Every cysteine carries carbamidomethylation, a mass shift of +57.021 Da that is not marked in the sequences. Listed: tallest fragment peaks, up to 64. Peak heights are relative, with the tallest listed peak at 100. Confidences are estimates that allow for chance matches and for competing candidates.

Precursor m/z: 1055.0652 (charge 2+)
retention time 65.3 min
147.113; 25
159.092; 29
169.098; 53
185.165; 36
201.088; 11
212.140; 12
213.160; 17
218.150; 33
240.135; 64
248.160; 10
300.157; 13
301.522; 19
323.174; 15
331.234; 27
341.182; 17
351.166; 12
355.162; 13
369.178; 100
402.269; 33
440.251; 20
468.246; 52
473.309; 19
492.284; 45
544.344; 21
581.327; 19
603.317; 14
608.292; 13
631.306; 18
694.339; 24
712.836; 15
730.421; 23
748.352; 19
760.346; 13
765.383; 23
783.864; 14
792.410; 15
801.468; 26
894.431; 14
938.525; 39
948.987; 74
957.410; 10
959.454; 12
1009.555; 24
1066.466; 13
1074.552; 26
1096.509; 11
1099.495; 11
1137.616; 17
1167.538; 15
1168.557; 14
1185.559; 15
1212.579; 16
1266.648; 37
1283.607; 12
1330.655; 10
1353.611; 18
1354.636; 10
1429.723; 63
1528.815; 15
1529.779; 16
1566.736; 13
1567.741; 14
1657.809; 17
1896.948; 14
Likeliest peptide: IVPAAEVYEQAHAWAAALAK (prob. 99%)
PTMs: none
Formula: C98H149N25O27
Calculated mass: 2108.1055 Da
Mass error: +4.9 ppm
Share of listed intensity explained: 62%
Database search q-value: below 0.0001
Precursor neutral mass: 2108.116 Da
Order taken from the database: I1-V2, P3-A5
Peak annotations: {"y(1)": 147.113, "Imm-W": 159.092, "internal PA": 169.098, "a(2)": 185.165, "internal AE": 201.088, "b(2)": 213.160, "y(2)": 218.150, "internal PAA": 240.135, "internal AEV": 300.157, "y(3)": 331.234, "internal PAAE": 369.178, "y(4)": 402.269, "internal PAAEV": 468.246, "y(5)": 473.309, "y(6)": 544.344, "b(6)": 581.327, "internal PAAEVY": 631.306, "y(7)": 730.421, "y(8)": 801.468, "y(9)": 938.525, "y(18)++": 948.987, "y(10)": 1009.555, "y(11)": 1137.616, "y(12)": 1266.648, "y(13)": 1429.723, "y(14)": 1528.815, "y(15)": 1657.809, "y(18)": 1896.948}

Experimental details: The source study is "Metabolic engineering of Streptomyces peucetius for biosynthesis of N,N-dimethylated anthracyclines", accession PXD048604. The sample was obtained from Streptomyces peucetius subsp. caesius. The peptides result from digestion with trypsin. These are HCD spectra acquired on Q Exactive HF.